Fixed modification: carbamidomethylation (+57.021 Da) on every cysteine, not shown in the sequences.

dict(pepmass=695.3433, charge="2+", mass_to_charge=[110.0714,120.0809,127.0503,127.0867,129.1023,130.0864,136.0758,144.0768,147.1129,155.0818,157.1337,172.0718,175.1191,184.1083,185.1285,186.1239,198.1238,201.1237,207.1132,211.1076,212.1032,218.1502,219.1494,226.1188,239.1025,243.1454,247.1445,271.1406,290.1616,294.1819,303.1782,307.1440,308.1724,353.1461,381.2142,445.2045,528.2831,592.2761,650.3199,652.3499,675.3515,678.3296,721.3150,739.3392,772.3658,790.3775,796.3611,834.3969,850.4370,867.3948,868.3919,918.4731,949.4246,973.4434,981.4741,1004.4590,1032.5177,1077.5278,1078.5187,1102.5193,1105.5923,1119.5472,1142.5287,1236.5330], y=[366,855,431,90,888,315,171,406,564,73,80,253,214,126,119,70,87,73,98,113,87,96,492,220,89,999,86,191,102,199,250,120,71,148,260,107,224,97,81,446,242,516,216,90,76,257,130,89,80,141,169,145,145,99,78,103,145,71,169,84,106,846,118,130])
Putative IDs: no confident match
Observed mass: 1388.672 Da

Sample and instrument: The sample was obtained from Borreliella burgdorferi. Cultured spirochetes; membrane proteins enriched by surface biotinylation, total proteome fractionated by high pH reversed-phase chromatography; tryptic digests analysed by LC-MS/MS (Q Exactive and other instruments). Experimental condition: run type: fraction series; strain: B31-5A4; extract: total proteome, high pH reversed-phase fractionation; fraction: fraction 8.